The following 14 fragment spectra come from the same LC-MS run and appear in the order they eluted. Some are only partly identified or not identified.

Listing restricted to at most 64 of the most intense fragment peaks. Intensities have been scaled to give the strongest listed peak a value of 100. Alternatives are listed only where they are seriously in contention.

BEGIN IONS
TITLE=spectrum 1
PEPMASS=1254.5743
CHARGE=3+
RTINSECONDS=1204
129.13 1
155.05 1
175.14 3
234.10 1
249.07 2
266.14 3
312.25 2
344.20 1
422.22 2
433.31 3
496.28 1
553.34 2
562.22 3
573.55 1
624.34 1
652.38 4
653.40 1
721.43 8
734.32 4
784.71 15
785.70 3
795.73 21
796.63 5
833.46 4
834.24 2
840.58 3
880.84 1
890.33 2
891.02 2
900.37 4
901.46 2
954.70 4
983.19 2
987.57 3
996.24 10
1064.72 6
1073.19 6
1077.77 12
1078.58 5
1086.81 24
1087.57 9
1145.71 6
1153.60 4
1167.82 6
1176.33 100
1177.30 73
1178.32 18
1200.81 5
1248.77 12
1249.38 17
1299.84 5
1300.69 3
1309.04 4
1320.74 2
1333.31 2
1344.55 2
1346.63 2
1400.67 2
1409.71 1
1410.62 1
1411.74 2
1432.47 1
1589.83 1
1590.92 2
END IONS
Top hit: SSEPVREDSSGMHHENQ(+0.98)TYPPYSPQAQPQAIHR, 45%; SSEPVREDSSGMHHEN(+0.98)QTYPPYSPQAQPQAIHR, 30%; another sequence or form, 25%
The doubt is over which residue is modified.
Observed mass: 3760.701 Da
Interpreted peaks (first sequence): y(2) at 312.25 | y(6) at 721.43 | y(14)^2+ at 795.73 | b(15)^2+ at 833.46 | b(8) at 900.37 | b(8) isotope at 901.46 | y(17)-H2O^2+ at 983.19 | b(9) at 987.57 | b(18)-H2O^2+ at 996.24 | b(19)-H2O^2+ at 1077.77 | b(19)^2+ at 1086.81 | y(10) at 1145.71 | y(30)^3+ at 1153.60 | precursor-H2O^3+ at 1248.77 | b(23)^2+ at 1309.04

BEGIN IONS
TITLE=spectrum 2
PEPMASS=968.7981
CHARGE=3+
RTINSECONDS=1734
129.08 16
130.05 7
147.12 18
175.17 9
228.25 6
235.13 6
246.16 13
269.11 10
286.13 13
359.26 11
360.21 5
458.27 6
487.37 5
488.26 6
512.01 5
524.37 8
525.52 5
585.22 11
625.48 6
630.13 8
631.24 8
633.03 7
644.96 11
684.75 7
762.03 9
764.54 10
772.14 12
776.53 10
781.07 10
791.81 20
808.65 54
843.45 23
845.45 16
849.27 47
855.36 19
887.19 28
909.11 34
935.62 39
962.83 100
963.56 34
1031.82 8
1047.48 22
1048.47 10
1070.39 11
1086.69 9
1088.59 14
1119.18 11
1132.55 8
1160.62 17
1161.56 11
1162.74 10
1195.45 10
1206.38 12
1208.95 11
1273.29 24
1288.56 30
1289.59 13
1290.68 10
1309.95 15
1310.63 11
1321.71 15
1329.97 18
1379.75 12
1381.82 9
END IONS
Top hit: ERPSDEEGFLQPHGEKSSENYQIVK at M+1, 80%; ERPSDEEGFLQ(+0.98)PHGEKSSENYQIVK, 10%
Deamidation and a 13C precursor both add about 1 Da.
Protein match: Inositol 1,4,5-trisphosphate-gated calcium channel ITPR3 (Itpr3, P70227) | Position in protein: 1149-1173 | Observed mass: 2903.372 Da (M+1 peak)
Interpreted peaks (first sequence): y(1)-H2O at 129.08 | y(1) at 147.12 | y(2)-H2O at 228.25 | y(2) at 246.16 | b(2)-NH3 at 269.11 | b(2) at 286.13 | y(3) at 359.26 | y(4) at 487.37 | b(9)^2+ at 524.37 | b(5) at 585.22 | b(11)^2+ at 644.96 | b(13)^2+ at 762.03 | y(6) at 764.54 | y(14)^2+ at 808.65 | b(7) at 843.45 | b(22)^3+ at 849.27 | b(15)^2+ at 855.36 | b(9) at 1047.48 | b(9) isotope at 1048.47 | b(19)^2+ at 1070.39 | y(19)-H2O^2+ at 1086.69 | a(10) at 1132.55 | b(22)^2+ at 1273.29 | b(11) at 1288.56 | b(11) isotope at 1289.59 | y(23)^2+ at 1309.95 | b(23)^2+ at 1329.97 | y(12) at 1381.82

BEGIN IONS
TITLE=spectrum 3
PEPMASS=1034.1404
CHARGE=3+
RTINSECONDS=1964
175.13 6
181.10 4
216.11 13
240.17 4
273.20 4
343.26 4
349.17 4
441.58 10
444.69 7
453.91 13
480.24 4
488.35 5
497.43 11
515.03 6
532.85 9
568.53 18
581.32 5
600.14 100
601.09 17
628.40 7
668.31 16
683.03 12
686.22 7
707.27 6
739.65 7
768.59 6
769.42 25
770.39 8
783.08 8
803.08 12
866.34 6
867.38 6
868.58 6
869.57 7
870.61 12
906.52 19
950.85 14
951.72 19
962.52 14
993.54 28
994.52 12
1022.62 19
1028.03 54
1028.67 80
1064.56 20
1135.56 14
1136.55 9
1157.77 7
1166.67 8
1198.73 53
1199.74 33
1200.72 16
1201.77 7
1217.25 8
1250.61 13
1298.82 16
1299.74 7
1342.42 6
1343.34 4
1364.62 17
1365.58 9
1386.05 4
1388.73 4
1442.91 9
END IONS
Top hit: SQGGSSPLSRENSTFSINDAASHTSTMSSR at M+1, 80%; SQGGSSPLSRENSTFSIN(+0.98)DAASHTSTMSSR, 10%; another sequence or form, 10%
Protein match: Signal-induced proliferation-associated 1-like protein 1 (Sipa1l1, Q8C0T5) | Position in protein: 1379-1408 | Observed mass: 3099.399 Da (M+1 peak)
Interpreted peaks (first sequence): b(2) at 216.11 | b(3) at 273.20 | y(3) at 349.17 | y(8)^2+ at 453.91 | y(4) at 480.24 | y(9)^2+ at 497.43 | y(10)^2+ at 532.85 | y(11)^2+ at 568.53 | y(5) at 581.32 | y(6) at 668.31 | y(13)^2+ at 683.03 | y(14)^2+ at 739.65 | b(15)^2+ at 768.59 | y(7) at 769.42 | y(7) isotope at 770.39 | y(15)^2+ at 783.08 | b(16)-H2O^2+ at 803.08 | y(8) at 906.52 | y(18)^2+ at 950.85 | y(28)^3+ at 962.52 | y(9) at 993.54 | y(9) isotope at 994.52 | precursor-H2O^3+ at 1028.03 | y(10) at 1064.56 | y(11) at 1135.56 | y(11) isotope at 1136.55 | y(12) at 1250.61 | y(24)^2+ at 1298.82 | y(25)^2+ at 1342.42 | y(13) at 1364.62 | y(13) isotope at 1365.58 | b(14) at 1388.73 | y(28)^2+ at 1442.91

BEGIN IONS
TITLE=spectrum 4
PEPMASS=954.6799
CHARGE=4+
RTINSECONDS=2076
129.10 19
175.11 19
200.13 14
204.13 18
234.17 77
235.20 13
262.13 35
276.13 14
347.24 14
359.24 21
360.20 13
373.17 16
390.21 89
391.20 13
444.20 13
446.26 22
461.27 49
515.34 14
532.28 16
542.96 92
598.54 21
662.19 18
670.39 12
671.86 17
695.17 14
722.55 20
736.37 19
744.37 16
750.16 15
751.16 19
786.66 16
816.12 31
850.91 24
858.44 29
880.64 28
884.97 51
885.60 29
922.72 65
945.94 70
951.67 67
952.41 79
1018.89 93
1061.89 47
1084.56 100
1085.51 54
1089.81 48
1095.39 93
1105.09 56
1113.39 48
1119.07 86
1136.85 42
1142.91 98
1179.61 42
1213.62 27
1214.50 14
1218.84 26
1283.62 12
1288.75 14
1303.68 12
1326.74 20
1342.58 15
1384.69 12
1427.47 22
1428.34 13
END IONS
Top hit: NFQAATESISNSENIHN(+0.98)GSLEQTEEPETSSHSPSR, 40%; NFQAATESISNSEN(+0.98)IHNGSLEQTEEPETSSHSPSR, 20%; NFQAATESISNSENIHNGSLEQTEEPETSSHSPSR at M+1, 20%; NFQAATESISNSENIHNGSLEQ(+0.98)TEEPETSSHSPSR, 10%; another sequence or form, 10%
Protein match: Protein FAM193A (Fam193a, Q8CGI1) | Position in protein: 960-994 | Observed mass: 3814.690 Da
Interpreted peaks (first sequence): y(1) at 175.11 | a(2) at 234.17 | y(2) or b(2) at 262.13 | y(3) at 359.24 | b(3)-NH3 at 373.17 | b(3) at 390.21 | b(3) isotope at 391.20 | b(4)-NH3 at 444.20 | y(4) at 446.26 | b(4) at 461.27 | b(5)-NH3 at 515.34 | b(5) at 532.28 | y(10)^2+ at 542.96 | y(6) at 670.39 | y(12)^2+ at 671.86 | y(13)^2+ at 722.55 | b(7)-H2O at 744.37 | y(14)^2+ at 786.66 | y(15)^2+ at 850.91 | y(8) at 858.44 | y(26)^3+ at 952.41 | y(28)^3+ at 1018.89 | y(29)^3+ at 1061.89 | y(10) at 1084.56 | y(10) isotope at 1085.51 | y(32)^3+ at 1142.91 | y(11) at 1213.62 | y(11) isotope at 1214.50 | y(23)^2+ at 1283.62 | y(12) at 1342.58 | y(26)^2+ at 1427.47

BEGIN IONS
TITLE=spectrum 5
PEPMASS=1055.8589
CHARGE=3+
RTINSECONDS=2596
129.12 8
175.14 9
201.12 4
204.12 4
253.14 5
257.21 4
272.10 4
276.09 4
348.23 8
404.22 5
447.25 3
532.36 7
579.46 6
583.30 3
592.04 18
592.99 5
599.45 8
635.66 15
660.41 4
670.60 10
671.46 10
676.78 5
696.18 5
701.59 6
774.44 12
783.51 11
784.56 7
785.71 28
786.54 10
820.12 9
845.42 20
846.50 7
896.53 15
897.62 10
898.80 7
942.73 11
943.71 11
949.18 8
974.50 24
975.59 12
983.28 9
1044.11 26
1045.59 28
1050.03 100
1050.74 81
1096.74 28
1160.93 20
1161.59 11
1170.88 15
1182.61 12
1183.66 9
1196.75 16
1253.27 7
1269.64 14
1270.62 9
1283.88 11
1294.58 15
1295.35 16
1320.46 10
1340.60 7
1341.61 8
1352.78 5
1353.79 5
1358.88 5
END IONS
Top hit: IRSIEALLEAGQAQDTQASHAEANQQQTR at M+1, 30%; IRSIEALLEAGQAQDTQ(+0.98)ASHAEANQQQTR, 30%; IRSIEALLEAGQAQ(+0.98)DTQASHAEANQQQTR, 15%; another sequence or form, 25%
Observed mass: 3164.555 Da (M+1 peak)
Interpreted peaks (first sequence): y(1) at 175.14 | b(2)-NH3 at 253.14 | y(2) at 276.09 | y(3) at 404.22 | y(4) at 532.36 | y(10)^2+ at 592.04 | b(5) at 599.45 | y(5) at 660.41 | y(6) at 774.44 | b(7) at 783.51 | b(7) isotope at 784.56 | y(14)^2+ at 785.71 | y(7) at 845.42 | y(7) isotope at 846.50 | b(8) at 896.53 | b(8) isotope at 897.62 | y(17)^2+ at 942.73 | y(8) at 974.50 | y(8) isotope at 975.59 | b(19)-H2O^2+ at 983.28 | y(9) at 1045.59 | b(10) at 1096.74 | b(22)^2+ at 1160.93 | y(10) at 1182.61 | y(10) isotope at 1183.66 | b(24)^2+ at 1253.27 | y(11) at 1269.64 | y(11) isotope at 1270.62 | y(24)^2+ at 1283.88 | y(12) at 1340.60 | b(13) at 1352.78 | b(13) isotope at 1353.79

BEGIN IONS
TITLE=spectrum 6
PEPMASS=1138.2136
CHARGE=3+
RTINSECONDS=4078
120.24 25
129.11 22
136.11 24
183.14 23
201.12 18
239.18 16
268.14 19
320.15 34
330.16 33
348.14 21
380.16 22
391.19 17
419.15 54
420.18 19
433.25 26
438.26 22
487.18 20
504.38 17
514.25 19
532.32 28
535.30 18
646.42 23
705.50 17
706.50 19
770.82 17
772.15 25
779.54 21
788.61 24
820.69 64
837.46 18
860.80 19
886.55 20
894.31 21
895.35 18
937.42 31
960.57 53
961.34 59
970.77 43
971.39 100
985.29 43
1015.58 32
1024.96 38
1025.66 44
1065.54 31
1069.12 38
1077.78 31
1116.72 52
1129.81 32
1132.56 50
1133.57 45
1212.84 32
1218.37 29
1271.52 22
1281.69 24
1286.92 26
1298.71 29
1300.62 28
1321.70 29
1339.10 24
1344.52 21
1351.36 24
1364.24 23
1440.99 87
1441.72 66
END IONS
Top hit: VTFALPDDEAEDTSPLAVKQESDEVKSSFEK at M+1, 75%; VTFALPDDEAEDTSPLAVKQ(+0.98)ESDEVKSSFEK, 15%
Deamidation and a 13C precursor both add about 1 Da.
Protein match: U3 small nucleolar ribonucleoprotein protein MPP10 (Mphosph10, Q810V0) | Position in protein: 333-363 | Observed mass: 3411.619 Da (M+1 peak)
Interpreted peaks (first sequence): immonium F at 120.24 | y(1)-H2O at 129.11 | b(2)-H2O at 183.14 | b(2) at 201.12 | a(3) at 320.15 | b(3)-H2O at 330.16 | b(3) at 348.14 | a(4) at 391.19 | b(4) at 419.15 | b(4) isotope at 420.18 | a(5) at 504.38 | b(5)-H2O at 514.25 | b(5) at 532.32 | y(13)^2+ at 770.82 | y(14)^2+ at 820.69 | y(17)^2+ at 961.34 | y(22)^2+ at 1212.84 | b(25)^2+ at 1344.52 | y(26)^2+ at 1440.99

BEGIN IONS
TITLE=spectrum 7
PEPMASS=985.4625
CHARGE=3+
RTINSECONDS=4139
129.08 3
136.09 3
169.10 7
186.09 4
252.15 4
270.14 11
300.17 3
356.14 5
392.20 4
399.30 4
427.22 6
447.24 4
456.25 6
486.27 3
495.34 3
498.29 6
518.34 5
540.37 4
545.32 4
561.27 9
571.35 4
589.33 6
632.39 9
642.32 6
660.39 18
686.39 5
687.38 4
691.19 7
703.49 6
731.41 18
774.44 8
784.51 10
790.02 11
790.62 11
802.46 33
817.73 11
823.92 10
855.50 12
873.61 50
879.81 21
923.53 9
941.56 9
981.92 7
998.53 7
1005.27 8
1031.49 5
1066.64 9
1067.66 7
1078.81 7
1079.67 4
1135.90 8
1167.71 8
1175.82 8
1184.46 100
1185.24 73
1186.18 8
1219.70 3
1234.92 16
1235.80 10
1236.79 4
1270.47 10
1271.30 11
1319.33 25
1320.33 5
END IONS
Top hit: ADMPATPNFQQVFASSCTVSSN(+0.98)GPGQRR, 60%; ADMPATPNFQQVFASSCTVSSNGPGQRR at M+1, 10%; ADMPATPN(+0.98)FQQVFASSCTVSSNGPGQRR, 10%; ADMPATPNFQQ(+0.98)VFASSCTVSSNGPGQRR, 5%; another sequence or form, 15%
Deamidation and a 13C precursor both add about 1 Da.
Observed mass: 2953.366 Da
Interpreted peaks (first sequence): b(2)-H2O at 169.10 | b(3)-H2O at 300.17 | b(5) at 486.27 | y(4)-H2O at 498.29 | y(22)^3+ at 790.02 | y(23)^3+ at 823.92 | y(8)-NH3 at 855.50 | y(25)^3+ at 879.81 | y(26)^3+ at 923.53 | y(18)^2+ at 941.56 | b(19)^2+ at 998.53 | y(22)^2+ at 1184.46 | y(23)^2+ at 1234.92 | y(24)^2+ at 1270.47 | y(25)^2+ at 1319.33

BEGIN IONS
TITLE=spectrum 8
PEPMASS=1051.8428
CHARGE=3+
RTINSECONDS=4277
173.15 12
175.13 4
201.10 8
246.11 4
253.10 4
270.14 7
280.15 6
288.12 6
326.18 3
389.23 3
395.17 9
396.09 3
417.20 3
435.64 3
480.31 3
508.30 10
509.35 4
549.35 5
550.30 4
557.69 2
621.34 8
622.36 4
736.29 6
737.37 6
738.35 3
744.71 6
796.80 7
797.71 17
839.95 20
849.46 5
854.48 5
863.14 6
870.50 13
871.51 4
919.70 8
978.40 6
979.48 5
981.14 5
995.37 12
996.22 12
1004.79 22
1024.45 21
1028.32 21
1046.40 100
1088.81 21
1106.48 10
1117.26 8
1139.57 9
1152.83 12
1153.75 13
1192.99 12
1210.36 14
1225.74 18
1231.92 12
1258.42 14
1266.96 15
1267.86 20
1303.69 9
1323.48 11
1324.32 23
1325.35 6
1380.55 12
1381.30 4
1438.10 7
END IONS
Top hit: AAHDLLDIEGEPALDCRPIQETTDSISSR at M+1, 40%; AAHDLLDIEGEPALDCRPIQ(+0.98)ETTDSISSR, 15%; another sequence or form, 45%
Deamidation and a 13C precursor both add about 1 Da.
Observed mass: 3152.507 Da (M+1 peak)
Interpreted peaks (first sequence): y(1) at 175.13 | b(3) at 280.15 | b(4) at 395.17 | b(4) isotope at 396.09 | a(5) at 480.31 | b(5) at 508.30 | b(5) isotope at 509.35 | y(5) at 549.35 | b(6) at 621.34 | b(6) isotope at 622.36 | b(7) at 736.29 | b(8) at 849.46 | y(15)^2+ at 854.48 | y(9) at 995.37 | y(10)-NH3 at 1106.48 | y(21)^2+ at 1152.83 | y(23)^2+ at 1266.96 | y(24)^2+ at 1323.48

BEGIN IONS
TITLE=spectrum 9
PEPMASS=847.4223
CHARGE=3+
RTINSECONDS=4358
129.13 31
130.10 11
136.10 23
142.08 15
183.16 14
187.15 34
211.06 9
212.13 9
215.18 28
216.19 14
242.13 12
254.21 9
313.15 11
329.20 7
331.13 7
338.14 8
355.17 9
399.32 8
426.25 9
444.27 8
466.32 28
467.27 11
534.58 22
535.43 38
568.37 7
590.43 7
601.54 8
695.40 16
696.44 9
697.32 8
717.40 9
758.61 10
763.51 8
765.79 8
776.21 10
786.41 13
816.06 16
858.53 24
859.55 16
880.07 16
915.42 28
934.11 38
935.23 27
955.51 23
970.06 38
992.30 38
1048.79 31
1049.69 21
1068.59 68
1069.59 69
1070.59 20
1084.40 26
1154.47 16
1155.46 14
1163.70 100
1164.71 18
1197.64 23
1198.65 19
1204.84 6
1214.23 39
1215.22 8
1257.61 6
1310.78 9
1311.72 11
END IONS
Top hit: LTGTAIDCYKYLEPLYN(+0.98)DYRK, 40%; LTGTAIDCYKYLEPLYNDYRK at M+1, 10%; another sequence or form, 50%
Deamidation and a 13C precursor both add about 1 Da.
Observed mass: 2539.245 Da
Interpreted peaks (first sequence): y(1)-H2O at 129.13 | immonium Y at 136.10 | a(2) at 187.15 | b(2) at 215.18 | b(3)-H2O at 254.21 | b(4)-H2O at 355.17 | b(5)-H2O at 426.25 | b(5) at 444.27 | y(3) at 466.32 | y(3) isotope at 467.27 | y(8)^2+ or y(12)^3+ at 535.43 | b(14)-H2O^2+ or y(19)^3+ at 776.21 | y(7)-NH3 at 955.51 | y(15)^2+ at 992.30 | y(16)^2+ at 1048.79 | y(8) at 1069.59 | y(8) isotope at 1070.59 | y(17)^2+ at 1084.40 | y(19)^2+ at 1163.70 | b(20)^2+ at 1197.64 | y(20)^2+ at 1214.23 | y(10) at 1311.72

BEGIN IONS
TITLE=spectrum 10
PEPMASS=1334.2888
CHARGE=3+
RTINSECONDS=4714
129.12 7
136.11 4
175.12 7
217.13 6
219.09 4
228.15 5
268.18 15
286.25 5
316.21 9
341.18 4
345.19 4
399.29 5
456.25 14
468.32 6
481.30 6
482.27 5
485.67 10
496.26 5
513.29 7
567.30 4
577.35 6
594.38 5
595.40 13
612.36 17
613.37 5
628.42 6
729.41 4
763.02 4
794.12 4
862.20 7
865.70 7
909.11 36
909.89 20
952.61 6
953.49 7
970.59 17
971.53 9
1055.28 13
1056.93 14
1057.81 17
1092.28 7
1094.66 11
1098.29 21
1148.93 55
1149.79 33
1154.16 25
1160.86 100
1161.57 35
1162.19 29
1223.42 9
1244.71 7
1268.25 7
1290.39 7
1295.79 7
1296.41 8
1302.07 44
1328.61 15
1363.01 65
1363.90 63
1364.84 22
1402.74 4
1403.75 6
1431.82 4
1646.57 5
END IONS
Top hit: unknown
Observed mass: 3999.845 Da

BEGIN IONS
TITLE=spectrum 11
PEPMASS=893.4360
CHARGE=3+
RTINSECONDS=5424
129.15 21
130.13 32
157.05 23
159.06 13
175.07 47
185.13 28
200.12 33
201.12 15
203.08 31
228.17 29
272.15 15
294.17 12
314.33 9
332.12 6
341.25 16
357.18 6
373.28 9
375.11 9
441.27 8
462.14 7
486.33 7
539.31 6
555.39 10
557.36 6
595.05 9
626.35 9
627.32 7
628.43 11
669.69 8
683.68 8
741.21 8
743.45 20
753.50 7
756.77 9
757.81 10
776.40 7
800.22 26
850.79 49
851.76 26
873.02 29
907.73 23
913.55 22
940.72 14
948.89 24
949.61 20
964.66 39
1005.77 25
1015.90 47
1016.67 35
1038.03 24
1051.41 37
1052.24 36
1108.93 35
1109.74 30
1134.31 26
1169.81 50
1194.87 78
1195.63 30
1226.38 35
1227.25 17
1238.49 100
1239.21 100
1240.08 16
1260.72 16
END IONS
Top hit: TTSGDDACNLTSFRPATLTVAN(+0.98)FFK, 70%; another sequence or form, 30%
Observed mass: 2677.286 Da
Interpreted peaks: y(1)-H2O at 129.15 | a(2) at 175.07 | b(2)-H2O at 185.13 | b(2) at 203.08 | b(3)-H2O at 272.15 | y(2) at 294.17 | y(5)^2+ at 314.33 | y(3) at 441.27 | b(5) at 462.14 | y(4)-NH3 at 539.31 | y(12)^2+ at 683.68 | y(13)^2+ at 756.77 | y(15)^2+ at 850.79 | y(16)^2+ at 907.73 | y(8) at 940.72 | y(17)^2+ at 964.66 | y(18)^2+ at 1015.90 | y(19)^2+ at 1051.41 | y(20)^2+ at 1108.93 | y(22)^2+ at 1194.87 | y(23)^2+ at 1238.49

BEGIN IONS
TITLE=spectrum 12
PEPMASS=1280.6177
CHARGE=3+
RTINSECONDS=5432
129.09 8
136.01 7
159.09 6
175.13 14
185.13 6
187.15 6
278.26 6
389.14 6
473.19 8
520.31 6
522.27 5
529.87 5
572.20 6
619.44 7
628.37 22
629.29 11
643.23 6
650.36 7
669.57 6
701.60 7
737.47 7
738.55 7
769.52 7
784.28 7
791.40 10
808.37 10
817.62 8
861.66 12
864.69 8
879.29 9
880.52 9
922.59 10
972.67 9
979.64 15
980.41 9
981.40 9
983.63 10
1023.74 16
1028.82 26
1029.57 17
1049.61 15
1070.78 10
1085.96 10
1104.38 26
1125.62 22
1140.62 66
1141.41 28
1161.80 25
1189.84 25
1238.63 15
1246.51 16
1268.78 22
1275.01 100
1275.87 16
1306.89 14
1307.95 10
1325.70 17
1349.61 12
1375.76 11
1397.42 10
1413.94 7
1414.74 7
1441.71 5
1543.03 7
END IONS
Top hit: ELDDLEQWIQEREVVAASHELGQDYEHVTMLR at M+1, 40%; ELDDLEQWIQEREVVAASHELGQ(+0.98)DYEHVTMLR, 10%; another sequence or form, 50%
Deamidation and a 13C precursor both add about 1 Da.
Observed mass: 3838.831 Da (M+1 peak)
Interpreted peaks (first sequence): immonium Y at 136.01 | immonium W at 159.09 | y(1) at 175.13 | b(4) at 473.19 | y(4) at 520.31 | y(5) at 619.44 | y(14)^2+ at 864.69 | y(18)^2+ or b(26)^3+ at 1028.82 | b(8) at 1029.57 | b(20)^2+ at 1189.84 | b(21)^2+ at 1246.51 | y(23)^2+ at 1349.61

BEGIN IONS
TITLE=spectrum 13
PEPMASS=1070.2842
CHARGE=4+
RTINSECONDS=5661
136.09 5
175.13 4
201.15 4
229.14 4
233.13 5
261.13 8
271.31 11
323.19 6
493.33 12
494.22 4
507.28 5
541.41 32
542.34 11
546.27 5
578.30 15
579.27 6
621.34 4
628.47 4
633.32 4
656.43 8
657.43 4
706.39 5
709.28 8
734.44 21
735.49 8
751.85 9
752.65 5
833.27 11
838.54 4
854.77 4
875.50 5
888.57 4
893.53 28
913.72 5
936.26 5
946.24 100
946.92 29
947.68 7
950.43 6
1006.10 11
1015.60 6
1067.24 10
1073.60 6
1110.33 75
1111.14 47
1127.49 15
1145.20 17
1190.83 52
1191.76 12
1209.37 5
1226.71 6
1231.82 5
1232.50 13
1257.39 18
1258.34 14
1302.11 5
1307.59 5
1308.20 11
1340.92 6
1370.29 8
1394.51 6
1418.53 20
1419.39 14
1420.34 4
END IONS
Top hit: DLYDAMPGSPPQGLPPQPYPIATHGGSIQYIPFDDPRIR at M+1, 65%; DLYDAMPGSPPQGLPPQPYPIATHGGSIQ(+0.98)YIPFDDPRIR, 15%; another sequence or form, 20%
Observed mass: 4277.108 Da (M+1 peak)
Interpreted peaks (first sequence): immonium Y at 136.09 | y(1) at 175.13 | a(2) at 201.15 | b(2) at 229.14 | y(4)^2+ or y(2)-NH3 at 271.31 | b(4) at 507.28 | y(4) at 541.41 | y(4) isotope at 542.34 | b(5) at 578.30 | b(5) isotope at 579.27 | y(5) at 656.43 | y(5) isotope at 657.43 | b(6) at 709.28 | y(20)^3+ at 751.85 | y(24)^3+ at 913.72 | y(16)^2+ at 936.26 | y(25)^3+ at 946.24 | b(9) at 950.43 | y(8) at 1015.60 | y(30)^3+ at 1110.33 | y(20)^2+ or b(11)-NH3 at 1127.49 | y(22)^2+ at 1257.39 | y(25)^2+ at 1418.53

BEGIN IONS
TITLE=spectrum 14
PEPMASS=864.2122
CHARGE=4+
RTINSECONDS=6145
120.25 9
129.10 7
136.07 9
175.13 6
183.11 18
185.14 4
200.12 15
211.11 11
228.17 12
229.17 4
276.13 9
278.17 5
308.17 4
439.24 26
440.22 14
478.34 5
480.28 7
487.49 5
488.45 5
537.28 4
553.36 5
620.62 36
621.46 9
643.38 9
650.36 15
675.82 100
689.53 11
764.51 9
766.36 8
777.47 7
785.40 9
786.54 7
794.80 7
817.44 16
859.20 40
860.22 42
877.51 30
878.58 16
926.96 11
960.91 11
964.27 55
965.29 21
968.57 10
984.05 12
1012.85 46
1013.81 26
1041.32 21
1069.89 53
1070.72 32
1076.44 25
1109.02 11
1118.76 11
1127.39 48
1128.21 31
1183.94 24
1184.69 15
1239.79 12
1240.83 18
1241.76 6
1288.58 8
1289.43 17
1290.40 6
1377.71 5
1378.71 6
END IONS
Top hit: QVPLGPDGLPLLDGGPPLGSFADGPLDRHYLLR at M+1, 55%; another sequence or form, 45%
Observed mass: 3452.820 Da (M+1 peak)
Interpreted peaks: immonium F at 120.25 | immonium Y at 136.07 | y(1) at 175.13 | a(2) at 200.12 | b(2)-NH3 at 211.11 | b(2) at 228.17 | b(3)-NH3 at 308.17 | b(9)^2+ at 439.24 | b(5)-NH3 at 478.34 | y(10)^2+ at 620.62 | y(17)^3+ at 643.38 | y(18)^3+ at 675.82 | b(9) at 877.51 | b(9) isotope at 878.58 | y(17)^2+ at 964.27 | y(18)^2+ at 1012.85 | y(19)^2+ or b(22)-H2O^2+ at 1041.32 | y(20)^2+ at 1069.89 | y(32)^3+ at 1109.02 | y(21)^2+ at 1127.39 | y(22)^2+ at 1183.94 | b(25)^2+ at 1184.69 | y(10) at 1239.79 | y(24)^2+ at 1288.58

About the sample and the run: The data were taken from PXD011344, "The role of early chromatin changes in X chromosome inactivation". The material is from Mus musculus. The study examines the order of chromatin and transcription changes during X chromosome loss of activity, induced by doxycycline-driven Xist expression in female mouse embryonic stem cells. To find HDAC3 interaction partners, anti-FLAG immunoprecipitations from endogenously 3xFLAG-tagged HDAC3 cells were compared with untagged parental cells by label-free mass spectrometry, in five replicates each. Sample details: strain: TX1072 female embryonic stem cell line or derived clone; material: embryonic stem cell nuclear extract; extract: anti-FLAG immunoprecipitation, on-bead digest. The proteins were cleaved with trypsin. Instrument used: Orbitrap Fusion. Fragmentation used: HCD. The fragment scans are low resolution (about ±0.5 m/z).